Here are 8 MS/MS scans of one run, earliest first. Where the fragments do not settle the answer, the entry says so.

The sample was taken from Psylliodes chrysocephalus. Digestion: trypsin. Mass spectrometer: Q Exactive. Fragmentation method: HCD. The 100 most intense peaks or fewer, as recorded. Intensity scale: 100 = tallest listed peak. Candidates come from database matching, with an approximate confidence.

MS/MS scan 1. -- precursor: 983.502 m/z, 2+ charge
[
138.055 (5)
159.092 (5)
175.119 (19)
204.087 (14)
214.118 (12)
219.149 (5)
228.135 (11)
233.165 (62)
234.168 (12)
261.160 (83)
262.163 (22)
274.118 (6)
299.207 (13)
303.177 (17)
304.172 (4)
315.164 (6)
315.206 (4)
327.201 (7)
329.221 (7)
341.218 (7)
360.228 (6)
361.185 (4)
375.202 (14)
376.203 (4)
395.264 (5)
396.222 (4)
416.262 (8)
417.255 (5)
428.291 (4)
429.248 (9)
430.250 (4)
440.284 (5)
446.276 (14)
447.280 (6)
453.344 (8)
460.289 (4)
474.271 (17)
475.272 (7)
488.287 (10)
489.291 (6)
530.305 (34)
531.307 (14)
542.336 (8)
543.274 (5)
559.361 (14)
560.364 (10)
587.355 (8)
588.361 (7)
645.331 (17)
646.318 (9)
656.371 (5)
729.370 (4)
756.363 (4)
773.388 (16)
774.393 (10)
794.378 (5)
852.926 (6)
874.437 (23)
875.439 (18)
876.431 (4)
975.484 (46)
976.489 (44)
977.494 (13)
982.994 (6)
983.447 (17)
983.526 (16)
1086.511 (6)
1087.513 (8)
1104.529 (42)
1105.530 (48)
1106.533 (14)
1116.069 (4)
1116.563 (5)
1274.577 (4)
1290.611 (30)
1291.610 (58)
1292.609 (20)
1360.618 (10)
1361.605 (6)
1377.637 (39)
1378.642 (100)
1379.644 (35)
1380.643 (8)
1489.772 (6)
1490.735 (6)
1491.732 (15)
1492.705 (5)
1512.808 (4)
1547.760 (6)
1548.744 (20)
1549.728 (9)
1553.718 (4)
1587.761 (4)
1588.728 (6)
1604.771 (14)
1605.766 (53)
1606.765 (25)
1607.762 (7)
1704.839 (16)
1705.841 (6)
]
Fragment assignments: y11+ 13C = 1378.642; b2+ = 261.160; a2+ = 233.165; y10+ 13C = 1291.610; y14+ 13C = 1605.766; y9+ 13C = 1105.530; y8+ = 975.484; y8+ 13C = 976.489; y9+ = 1104.529; y11+ = 1377.637; y11+ 13C2 = 1379.644; y4+ = 530.305; y10+ = 1290.611; y14+ 13C2 = 1606.765; y7+ = 874.437; b2+ 13C = 262.163; y10+ 13C2 = 1292.609; b14+ = 1548.744; y1+ = 175.119; y7+ 13C = 875.439; y5+ = 645.331; b5+ = 474.271; y2+ = 303.177; y6+ = 773.388; y12+ 13C = 1491.732; a5+ = 446.276; a6+ = 559.361; y9+ 13C2 = 1106.533; y4+ 13C = 531.307; y14+ = 1604.771; y8+ 13C2 = 977.494; a2+ 13C = 234.168; internal VGG = 214.118; internal NL = 228.135; a6+ 13C = 560.364; y6+ 13C = 774.393; y11-NH3+ = 1360.618; y11+ 13C3 = 1380.643; y9-NH3+ = 1087.513; y3+ = 416.262; b6+ = 587.355; internal VGGL = 327.201; b5+ 13C = 475.272; b6+ 13C = 588.361; y14+ 13C3 = 1607.762; internal GGLS = 315.164; a5+ 13C = 447.280; internal SW = 274.118; y12+ = 1490.735; b3+ = 360.228; y13+ = 1547.760; y9-H2O+ = 1086.511; b4+ = 417.255; imm(W) = 159.092; b7-H2O+ = 656.371; y14-NH3++ = 794.378; internal FVGG = 361.185; y6-NH3+ = 756.363
Possible peptides:
- LFVGGLSWETTQDNLQR via the M+2 peak, 99%
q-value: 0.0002 | Protein: RRM domain-containing protein (PSYICH_LOCUS1468, A0A9P0CKN0) | Position in protein: 19-35

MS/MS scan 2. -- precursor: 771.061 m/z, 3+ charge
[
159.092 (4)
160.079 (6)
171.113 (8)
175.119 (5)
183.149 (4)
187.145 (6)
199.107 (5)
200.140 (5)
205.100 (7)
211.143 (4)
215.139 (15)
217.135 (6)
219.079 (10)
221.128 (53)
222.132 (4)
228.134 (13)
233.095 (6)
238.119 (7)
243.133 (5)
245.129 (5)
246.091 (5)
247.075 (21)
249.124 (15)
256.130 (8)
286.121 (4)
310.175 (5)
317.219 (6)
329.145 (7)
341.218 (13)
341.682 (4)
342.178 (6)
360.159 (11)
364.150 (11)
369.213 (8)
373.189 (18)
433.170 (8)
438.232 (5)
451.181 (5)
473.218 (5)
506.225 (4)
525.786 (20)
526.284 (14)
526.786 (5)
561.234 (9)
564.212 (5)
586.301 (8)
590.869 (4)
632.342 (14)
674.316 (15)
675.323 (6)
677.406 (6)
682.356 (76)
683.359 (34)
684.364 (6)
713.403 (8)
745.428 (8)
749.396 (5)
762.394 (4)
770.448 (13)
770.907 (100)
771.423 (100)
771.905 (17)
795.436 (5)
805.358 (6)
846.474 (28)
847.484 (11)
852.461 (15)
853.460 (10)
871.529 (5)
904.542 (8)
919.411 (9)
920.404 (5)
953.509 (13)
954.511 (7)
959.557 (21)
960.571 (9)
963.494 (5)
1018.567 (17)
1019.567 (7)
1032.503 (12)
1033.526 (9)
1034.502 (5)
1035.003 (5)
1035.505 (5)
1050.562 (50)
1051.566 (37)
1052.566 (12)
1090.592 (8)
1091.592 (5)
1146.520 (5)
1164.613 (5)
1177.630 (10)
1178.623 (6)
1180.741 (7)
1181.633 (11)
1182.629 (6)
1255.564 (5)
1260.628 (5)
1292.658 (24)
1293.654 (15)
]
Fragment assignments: y5+ = 682.356; y9+ = 1050.562; y9+ 13C = 1051.566; y5+ 13C = 683.359; y9++ = 525.786; internal QIM = 373.189; b6+ = 674.316; y7+ = 852.461; y9++ 13C = 526.284; internal LNL = 341.218; y8+ = 953.509; y9+ 13C2 = 1052.566; y7+ 13C = 853.460; b5+ = 561.234; y9-NH3+ = 1033.526; b8+ = 919.411; internal PTG = 256.130; internal LPTG = 369.213; b4+ = 433.170; y8+ 13C = 954.511; internal PTG-H2O = 238.119; a2+ = 205.100; internal AEQ = 329.145; y5+ 13C2 = 684.364; b2+ = 233.095; b6+ 13C = 675.323; internal NLN = 342.178; b7+ = 805.358; y3+ = 438.232; y2+ = 310.175; y9++ 13C2 = 526.786; b10+ = 1146.520; y6+ = 795.436; internal MNLN = 473.218; y5++ = 341.682; b3-H2O+ = 286.121
Possible peptides:
- MTAEQIMNLNLPTGIPFQYK via the M+2 peak, 98%
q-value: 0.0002 | Protein: Phosphoglycerate mutase (PSYICH_LOCUS14035, A0A9P0D8Z8) | Position in protein: 217-236

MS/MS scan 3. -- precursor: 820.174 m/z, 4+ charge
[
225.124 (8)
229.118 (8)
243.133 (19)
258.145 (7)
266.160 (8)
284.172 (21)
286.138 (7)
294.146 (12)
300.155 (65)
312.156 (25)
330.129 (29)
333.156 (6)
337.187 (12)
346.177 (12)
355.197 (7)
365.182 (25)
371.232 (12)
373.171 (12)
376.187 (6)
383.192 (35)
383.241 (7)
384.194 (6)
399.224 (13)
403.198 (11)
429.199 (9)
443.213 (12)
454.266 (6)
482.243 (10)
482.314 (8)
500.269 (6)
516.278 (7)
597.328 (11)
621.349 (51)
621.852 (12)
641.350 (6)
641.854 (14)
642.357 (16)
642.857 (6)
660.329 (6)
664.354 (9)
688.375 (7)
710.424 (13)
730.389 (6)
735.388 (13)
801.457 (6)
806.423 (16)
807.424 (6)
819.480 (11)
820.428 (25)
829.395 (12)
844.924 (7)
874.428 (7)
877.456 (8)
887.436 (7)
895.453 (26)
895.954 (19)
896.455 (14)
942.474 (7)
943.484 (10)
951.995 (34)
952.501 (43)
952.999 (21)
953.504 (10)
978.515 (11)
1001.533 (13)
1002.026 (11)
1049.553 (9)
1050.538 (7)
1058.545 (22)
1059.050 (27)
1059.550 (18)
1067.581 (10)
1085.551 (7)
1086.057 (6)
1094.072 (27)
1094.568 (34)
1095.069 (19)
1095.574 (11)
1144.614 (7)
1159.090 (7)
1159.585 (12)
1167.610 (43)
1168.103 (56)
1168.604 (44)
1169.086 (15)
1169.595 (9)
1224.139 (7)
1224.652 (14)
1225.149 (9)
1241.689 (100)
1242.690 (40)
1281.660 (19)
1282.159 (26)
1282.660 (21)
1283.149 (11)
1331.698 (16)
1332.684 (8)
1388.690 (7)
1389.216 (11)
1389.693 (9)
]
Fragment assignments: y20++ 13C = 1168.103; y20++ 13C2 = 1168.604; y16++ 13C = 952.501; y20++ = 1167.610; b4-H2O+ = 383.192; y19++ 13C = 1094.568; y16++ = 951.995; internal DVD = 330.129; y19++ = 1094.072; y18++ 13C = 1059.050; y15++ = 895.453; y22++ 13C = 1282.159; b3-H2O+ = 312.156; y18++ = 1058.545; y16++ 13C2 = 952.999; y2+ = 284.172; y22++ 13C2 = 1282.660; y15++ 13C = 895.954; b2+ = 243.133; y19++ 13C2 = 1095.069; y22++ = 1281.660; y18++ 13C2 = 1059.550; y11+ = 1331.698; y15++ 13C2 = 896.455; y6+ = 710.424; y17++ = 1001.533; internal LSAV = 371.232; internal SAVD = 373.171; y20-NH3++ 13C = 1159.585; internal DVDI = 443.213; b8+ = 829.395; y19++ 13C3 = 1095.574; y17++ 13C = 1002.026; y5+ = 597.328; y16-NH3++ = 943.484; y16++ 13C3 = 953.504; y9+ = 1067.581; internal VDVD = 429.199; y28+++ = 1049.553; y2-H2O+ = 266.160; y4+ = 482.314; b2-H2O+ = 225.124; b9+ = 942.474; y19-NH3++ = 1085.551; y9-NH3+ = 1050.538; y3+ = 383.241; y21++ = 1224.139; y20-NH3++ = 1159.090; internal SAV = 258.145; y24++ = 1388.690; y14++ = 844.924; internal AVD = 286.138; y12++ = 730.389; internal DIF = 376.187; b4-H2O+ 13C = 384.194; internal FAN = 333.156; y19-NH3++ 13C = 1086.057; b5+ = 500.269
Possible peptides:
- ELSAVDVDIFANVITNDKYTDELLDVVHK via the M+2 peak, 99%
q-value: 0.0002 | Protein: 28S ribosomal protein S27, mitochondrial (PSYICH_LOCUS6437, A0A9P0CN46) | Position in protein: 67-95

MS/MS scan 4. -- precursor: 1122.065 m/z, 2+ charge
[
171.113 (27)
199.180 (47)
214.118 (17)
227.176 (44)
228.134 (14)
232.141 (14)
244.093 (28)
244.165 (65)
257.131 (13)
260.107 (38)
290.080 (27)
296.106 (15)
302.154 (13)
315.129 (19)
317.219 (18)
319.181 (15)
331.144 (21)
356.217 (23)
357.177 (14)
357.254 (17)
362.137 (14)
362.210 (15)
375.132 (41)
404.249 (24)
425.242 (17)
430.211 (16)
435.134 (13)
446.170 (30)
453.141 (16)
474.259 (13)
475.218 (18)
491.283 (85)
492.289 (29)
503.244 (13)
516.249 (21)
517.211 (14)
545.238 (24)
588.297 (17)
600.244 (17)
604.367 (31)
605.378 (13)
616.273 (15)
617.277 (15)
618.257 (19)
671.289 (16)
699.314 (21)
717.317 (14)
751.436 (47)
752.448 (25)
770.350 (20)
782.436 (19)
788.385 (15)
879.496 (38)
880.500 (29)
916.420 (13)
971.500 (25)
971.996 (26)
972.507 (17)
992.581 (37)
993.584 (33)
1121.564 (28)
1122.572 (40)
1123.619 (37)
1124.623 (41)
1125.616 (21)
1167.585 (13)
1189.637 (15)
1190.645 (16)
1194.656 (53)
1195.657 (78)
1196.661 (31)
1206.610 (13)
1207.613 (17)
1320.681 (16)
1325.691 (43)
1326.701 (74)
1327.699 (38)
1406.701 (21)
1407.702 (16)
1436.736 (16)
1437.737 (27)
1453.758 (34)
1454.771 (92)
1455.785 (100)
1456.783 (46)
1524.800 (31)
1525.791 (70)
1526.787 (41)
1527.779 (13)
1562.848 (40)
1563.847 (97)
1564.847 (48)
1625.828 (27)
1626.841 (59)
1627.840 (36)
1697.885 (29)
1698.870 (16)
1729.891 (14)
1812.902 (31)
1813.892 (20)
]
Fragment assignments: y13+ 13C2 = 1455.785; y13+ 13C = 1454.771; y5+ = 491.283; y11+ 13C = 1195.657; y12+ 13C = 1326.701; y14+ 13C = 1525.791; y15+ 13C = 1626.841; y11+ = 1194.656; y7+ = 751.436; y13+ 13C3 = 1456.783; y12+ = 1325.691; internal MQD = 375.132; y14+ 13C2 = 1526.787; y12+ 13C2 = 1327.699; y8+ = 879.496; y9+ = 992.581; y15+ 13C2 = 1627.840; y13+ = 1453.758; y9+ 13C = 993.584; y14+ = 1524.800; y6+ = 604.367; y11+ 13C2 = 1196.661; internal AMQD = 446.170; y5+ 13C = 492.289; y8+ 13C = 880.500; b2+ = 171.113; y15+ = 1625.828; y13-NH3+ 13C = 1437.737; b5+ = 545.238; y4+ = 404.249; internal AMQ = 331.144; b7-H2O+ = 699.314; b8-H2O+ = 770.350; internal QDA = 315.129; y3+ = 317.219; b4+ = 430.211; y13-NH3+ = 1436.736; b6+ = 616.273; b6+ 13C = 617.277; b7+ = 717.317; b9+ = 916.420; b3+ = 302.154; y5-NH3+ = 474.259; y14+ 13C3 = 1527.779
Possible peptides:
- VAMQDATAQMAMLQFISSGLK via the M+2 peak, 99%
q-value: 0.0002 | Protein: Aconitate hydratase, mitochondrial (PSYICH_LOCUS15597, A0A9P0GMS2) | Position in protein: 102-122

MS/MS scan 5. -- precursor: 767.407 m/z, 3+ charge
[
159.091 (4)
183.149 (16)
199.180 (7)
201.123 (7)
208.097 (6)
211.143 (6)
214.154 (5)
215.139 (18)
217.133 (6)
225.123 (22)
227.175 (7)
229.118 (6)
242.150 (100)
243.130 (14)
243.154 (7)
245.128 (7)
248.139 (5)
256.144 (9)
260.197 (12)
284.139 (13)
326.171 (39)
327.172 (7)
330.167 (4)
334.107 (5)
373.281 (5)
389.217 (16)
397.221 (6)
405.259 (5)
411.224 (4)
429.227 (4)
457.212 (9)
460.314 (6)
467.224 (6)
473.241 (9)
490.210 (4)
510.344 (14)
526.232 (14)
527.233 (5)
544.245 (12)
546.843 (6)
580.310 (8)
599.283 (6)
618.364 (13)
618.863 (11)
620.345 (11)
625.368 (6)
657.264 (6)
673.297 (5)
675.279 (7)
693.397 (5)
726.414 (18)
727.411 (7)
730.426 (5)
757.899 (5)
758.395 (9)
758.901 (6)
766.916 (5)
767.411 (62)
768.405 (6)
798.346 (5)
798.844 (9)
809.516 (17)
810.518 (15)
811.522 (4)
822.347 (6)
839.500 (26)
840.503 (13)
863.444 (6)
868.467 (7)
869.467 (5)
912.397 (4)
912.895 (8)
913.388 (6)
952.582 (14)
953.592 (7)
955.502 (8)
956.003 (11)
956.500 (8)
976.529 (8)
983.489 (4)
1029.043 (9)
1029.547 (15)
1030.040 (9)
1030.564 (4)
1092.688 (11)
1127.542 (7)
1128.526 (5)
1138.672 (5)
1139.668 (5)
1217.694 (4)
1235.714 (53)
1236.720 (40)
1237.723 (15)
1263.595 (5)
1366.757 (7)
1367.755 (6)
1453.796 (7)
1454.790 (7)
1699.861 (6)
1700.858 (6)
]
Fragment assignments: b2+ = 242.150; y10+ = 1235.714; y10+ 13C = 1236.720; internal PID = 326.171; y7+ = 839.500; b2-NH3+ = 225.123; y6+ = 726.414; b3+ = 389.217; y17++ 13C = 1029.547; y10+ 13C2 = 1237.723; y4+ = 510.344; y8+ = 952.582; y10++ = 618.364; y7+ 13C = 840.503; y2+ = 260.197; internal PIDMS = 544.245; y10++ 13C = 618.863; y16++ 13C = 956.003; internal PIDM = 457.212; internal FPID = 473.241; y17++ 13C2 = 1030.040; y17++ = 1029.043; y16++ 13C2 = 956.500; y16++ = 955.502; b2+ 13C = 243.154; y8+ 13C = 953.592; y12+ = 1453.796; y12+ 13C = 1454.790; y6+ 13C = 727.411; internal PID 13C = 327.172; y11+ = 1366.757; y5+ = 625.368; internal PWI = 397.221; y14+ 13C = 1700.858; y11+ 13C = 1367.755; y14+ = 1699.861; internal LTDH = 467.224; y9+ = 1138.672; y3+ = 373.281; a2+ = 214.154; internal DMS = 334.107; y9+ 13C = 1139.668; imm(W) = 159.091; internal LTD = 330.167; y10-H2O+ = 1217.694
Possible peptides:
- IQFPIDMSMPWILTDHILK via the M+2 peak, 99%
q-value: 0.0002 | Protein: Cytoplasmic FMR1-interacting protein (PSYICH_LOCUS4424, A0A9P0G818) | Position in protein: 656-674

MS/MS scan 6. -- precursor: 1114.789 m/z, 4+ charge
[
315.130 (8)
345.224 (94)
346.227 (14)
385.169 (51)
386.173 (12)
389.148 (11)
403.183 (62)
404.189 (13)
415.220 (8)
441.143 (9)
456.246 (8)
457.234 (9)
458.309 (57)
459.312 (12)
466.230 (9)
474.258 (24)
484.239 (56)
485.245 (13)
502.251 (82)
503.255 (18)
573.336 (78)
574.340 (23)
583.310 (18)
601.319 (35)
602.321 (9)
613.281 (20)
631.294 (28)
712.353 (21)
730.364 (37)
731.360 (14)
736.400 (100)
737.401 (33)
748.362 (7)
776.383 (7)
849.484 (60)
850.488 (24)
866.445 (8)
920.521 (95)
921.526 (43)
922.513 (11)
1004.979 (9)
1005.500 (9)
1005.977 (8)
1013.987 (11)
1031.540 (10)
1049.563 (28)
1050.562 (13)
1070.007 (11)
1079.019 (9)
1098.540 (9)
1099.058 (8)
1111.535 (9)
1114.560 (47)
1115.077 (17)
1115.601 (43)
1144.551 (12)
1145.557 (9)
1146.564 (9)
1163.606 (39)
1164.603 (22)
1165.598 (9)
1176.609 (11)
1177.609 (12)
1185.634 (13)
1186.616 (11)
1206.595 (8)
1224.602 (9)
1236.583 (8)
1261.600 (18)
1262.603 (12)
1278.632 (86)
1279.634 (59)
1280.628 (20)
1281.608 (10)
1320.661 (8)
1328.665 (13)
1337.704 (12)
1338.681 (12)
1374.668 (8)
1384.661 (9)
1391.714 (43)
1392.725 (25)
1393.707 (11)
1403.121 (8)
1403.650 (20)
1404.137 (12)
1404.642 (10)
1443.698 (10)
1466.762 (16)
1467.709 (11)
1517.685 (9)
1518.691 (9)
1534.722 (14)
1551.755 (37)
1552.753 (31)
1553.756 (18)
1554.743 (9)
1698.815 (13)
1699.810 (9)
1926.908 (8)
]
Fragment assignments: y6+ = 736.400; y8+ = 920.521; y3+ = 345.224; y11+ = 1278.632; b5+ = 502.251; y5+ = 573.336; b4+ = 403.183; y7+ = 849.484; y11+ 13C = 1279.634; y4+ = 458.309; b5-H2O+ = 484.239; b4-H2O+ = 385.169; y8+ 13C = 921.526; y12+ = 1391.714; y10+ = 1163.606; y13+ = 1551.755; b7+ = 730.364; b6+ = 601.319; y6+ 13C = 737.401; y13+ 13C = 1552.753; y9+ = 1049.563; y12+ 13C = 1392.725; a5+ = 474.258; y7+ 13C = 850.488; y5+ 13C = 574.340; y10+ 13C = 1164.603; b7-H2O+ = 712.353; y11+ 13C2 = 1280.628; y13+ 13C2 = 1553.756; y11-NH3+ = 1261.600; b6-H2O+ = 583.310; b5+ 13C = 503.255; y13-NH3+ = 1534.722; y3+ 13C = 346.227; b5-H2O+ 13C = 485.245; b4+ 13C = 404.189; y14+ = 1698.815; y9+ 13C = 1050.562; y4+ 13C = 459.312; b4-H2O+ 13C = 386.173; y11-NH3+ 13C = 1262.603; internal C(+57.02)ID = 389.148; b26-NH3++ = 1443.698; y14+ 13C = 1699.810; b6+ 13C = 602.321; y10+ 13C2 = 1165.598; internal NEA = 315.130; internal DTVV = 415.220; y13++ = 776.383
Possible peptides:
- VSDTVVEPYNATLSVHQLIENTDETFC(+57.02)IDNEALYDIGIR via the M+2 peak, 45%
- VSDTVVEPYN(+0.98)ATLSVHQLIENTDETFC(+57.02)IDNEALYDIGIR via the M+1 peak, 30%
- VSDTVVEPYNATLSVHQLIEN(+0.98)TDETFC(+57.02)IDNEALYDIGIR via the M+1 peak, 5%
- VSDTVVEPYNATLSVHQ(+0.98)LIENTDETFC(+57.02)IDNEALYDIGIR via the M+1 peak, 5%
The 1 Da shift has two readings: isotope or deamidation.
Protein: Tubulin beta chain (PSYICH_LOCUS1766, A0A9P0CFZ7) | Position in protein: 175-213

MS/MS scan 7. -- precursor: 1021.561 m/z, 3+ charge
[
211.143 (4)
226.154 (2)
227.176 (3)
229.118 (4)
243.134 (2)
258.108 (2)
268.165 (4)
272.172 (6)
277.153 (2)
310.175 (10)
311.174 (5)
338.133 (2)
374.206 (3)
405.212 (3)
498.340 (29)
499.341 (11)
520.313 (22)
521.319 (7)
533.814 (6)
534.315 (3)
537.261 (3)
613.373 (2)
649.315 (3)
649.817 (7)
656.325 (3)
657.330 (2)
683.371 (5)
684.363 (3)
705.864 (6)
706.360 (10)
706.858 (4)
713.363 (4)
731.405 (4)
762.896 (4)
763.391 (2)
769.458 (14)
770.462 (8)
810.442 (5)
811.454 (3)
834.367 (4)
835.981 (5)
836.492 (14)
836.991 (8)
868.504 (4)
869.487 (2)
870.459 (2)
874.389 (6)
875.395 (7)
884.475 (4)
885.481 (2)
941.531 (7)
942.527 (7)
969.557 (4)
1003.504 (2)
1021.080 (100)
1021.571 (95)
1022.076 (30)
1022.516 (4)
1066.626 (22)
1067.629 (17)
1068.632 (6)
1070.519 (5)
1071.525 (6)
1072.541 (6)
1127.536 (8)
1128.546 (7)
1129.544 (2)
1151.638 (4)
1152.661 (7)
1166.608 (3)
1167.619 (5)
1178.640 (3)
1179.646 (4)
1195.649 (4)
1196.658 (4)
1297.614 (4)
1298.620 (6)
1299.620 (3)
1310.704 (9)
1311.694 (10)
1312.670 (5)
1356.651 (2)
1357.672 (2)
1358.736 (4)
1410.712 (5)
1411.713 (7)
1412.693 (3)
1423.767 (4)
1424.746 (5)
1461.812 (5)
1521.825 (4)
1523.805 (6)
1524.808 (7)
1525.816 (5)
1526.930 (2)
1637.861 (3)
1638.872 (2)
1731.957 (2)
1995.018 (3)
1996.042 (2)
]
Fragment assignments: y4+ = 498.340; y10+ = 1066.626; y10+ 13C = 1067.629; y7+ = 769.458; y4+ 13C = 499.341; b13++ 13C = 706.360; y12+ = 1310.704; y7+ 13C = 770.462; b14+ 13C = 1524.808; b13+ 13C = 1411.713; b12++ 13C = 649.817; b13++ = 705.864; b14+ = 1523.805; b10+ = 1071.525; b12+ 13C = 1298.620; y10++ = 533.814; y10+ 13C2 = 1068.632; b14+ 13C2 = 1525.816; b13+ = 1410.712; y11+ 13C = 1196.658; y11-NH3+ 13C = 1179.646; b13++ 13C2 = 706.858; b12+ = 1297.614; y13+ = 1423.767; y9+ = 969.557; y11+ = 1195.649; y10++ 13C = 534.315; y11-NH3+ = 1178.640; b12+ 13C2 = 1299.620; b12++ = 649.315; b4+ = 405.212; y5+ = 613.373; b16-H2O+ = 1731.957
Possible peptides:
- VSFAVALMHDPELLILDEPTVGVDPLLR via the M+3 peak, 98%
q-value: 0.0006 | Protein: Uncharacterized protein (PSYICH_LOCUS2187, A0A9P0G875) | Position in protein: 210-237

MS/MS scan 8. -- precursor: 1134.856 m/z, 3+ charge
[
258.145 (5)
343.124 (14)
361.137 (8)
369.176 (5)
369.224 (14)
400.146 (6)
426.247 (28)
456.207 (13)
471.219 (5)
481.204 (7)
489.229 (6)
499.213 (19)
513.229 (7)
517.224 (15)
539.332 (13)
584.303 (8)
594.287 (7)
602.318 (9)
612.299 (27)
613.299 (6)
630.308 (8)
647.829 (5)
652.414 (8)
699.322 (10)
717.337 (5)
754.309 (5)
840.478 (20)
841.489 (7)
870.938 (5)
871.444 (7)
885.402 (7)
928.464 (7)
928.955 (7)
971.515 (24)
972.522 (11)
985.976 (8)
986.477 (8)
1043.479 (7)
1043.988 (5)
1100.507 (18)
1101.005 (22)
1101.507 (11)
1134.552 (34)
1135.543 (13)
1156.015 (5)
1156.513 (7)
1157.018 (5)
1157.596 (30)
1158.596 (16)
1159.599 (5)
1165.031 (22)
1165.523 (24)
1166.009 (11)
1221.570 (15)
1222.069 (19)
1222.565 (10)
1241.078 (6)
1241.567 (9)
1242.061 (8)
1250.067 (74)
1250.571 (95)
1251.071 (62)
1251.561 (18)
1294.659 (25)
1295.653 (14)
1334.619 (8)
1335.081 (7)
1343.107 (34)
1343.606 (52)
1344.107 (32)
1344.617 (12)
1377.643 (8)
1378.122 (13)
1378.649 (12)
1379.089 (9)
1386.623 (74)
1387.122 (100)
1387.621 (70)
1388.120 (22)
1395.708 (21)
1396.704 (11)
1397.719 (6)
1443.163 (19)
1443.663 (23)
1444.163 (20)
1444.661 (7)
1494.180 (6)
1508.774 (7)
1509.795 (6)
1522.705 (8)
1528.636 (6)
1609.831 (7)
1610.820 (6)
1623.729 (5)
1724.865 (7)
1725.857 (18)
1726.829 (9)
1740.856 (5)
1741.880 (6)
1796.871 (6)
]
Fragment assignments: y24++ 13C = 1387.122; y22++ 13C = 1250.571; y24++ = 1386.623; y22++ = 1250.067; y24++ 13C2 = 1387.621; y22++ 13C2 = 1251.071; y23++ 13C = 1343.606; y23++ = 1343.107; y23++ 13C2 = 1344.107; y10+ = 1157.596; y4+ = 426.247; b7-H2O+ = 612.299; y11+ = 1294.659; y9+ = 971.515; y20++ 13C = 1165.523; y25++ 13C = 1443.663; y19++ 13C = 1101.005; y20++ = 1165.031; y24++ 13C3 = 1388.120; y12+ = 1395.708; y25++ 13C2 = 1444.163; y8+ = 840.478; y21++ 13C = 1222.069; y25++ = 1443.163; b6-H2O+ = 499.213; y19++ = 1100.507; y10+ 13C = 1158.596; y21++ = 1221.570; b6+ = 517.224; y11+ 13C = 1295.653; y3+ = 369.224; y5+ = 539.332; y24-NH3++ = 1378.122; y12-NH3+ = 1378.649; y23++ 13C3 = 1344.617; y12+ 13C = 1396.704; y9+ 13C = 972.522; y19++ 13C2 = 1101.507; b8-H2O+ = 699.322; y21++ 13C2 = 1222.565; a7+ = 602.318; y24-H2O++ = 1377.643; b7+ = 630.308; y6+ = 652.414; internal SDGT = 361.137; y23-NH3++ = 1334.619; y17++ 13C = 986.477; y17++ = 985.976; y25++ 13C3 = 1444.661; y16++ = 928.464; y13+ = 1508.774; y8+ 13C = 841.489; y14+ = 1609.831; b9-H2O+ = 885.402; y18++ = 1043.479; y20-H2O++ 13C = 1156.513; y15++ 13C = 871.444; y12+ 13C2 = 1397.719; y22-H2O++ = 1241.078; b7-H2O+ 13C = 613.299; a6+ = 489.229; b15-H2O+ = 1528.636; y11++ = 647.829; y10+ 13C2 = 1159.599; b8+ = 717.337; y15+ = 1740.856; y20-H2O++ = 1156.015; y15++ = 870.938; y18++ 13C = 1043.988; y20-H2O++ 13C2 = 1157.018
Possible peptides:
- GVSDGTISWGLENDDDMTLTHWMGMIIGPPR via the M+1 peak, 99%
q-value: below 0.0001 | Protein: UBC core domain-containing protein (PSYICH_LOCUS12463, A0A9P0D8U9) | Position in protein: 26-56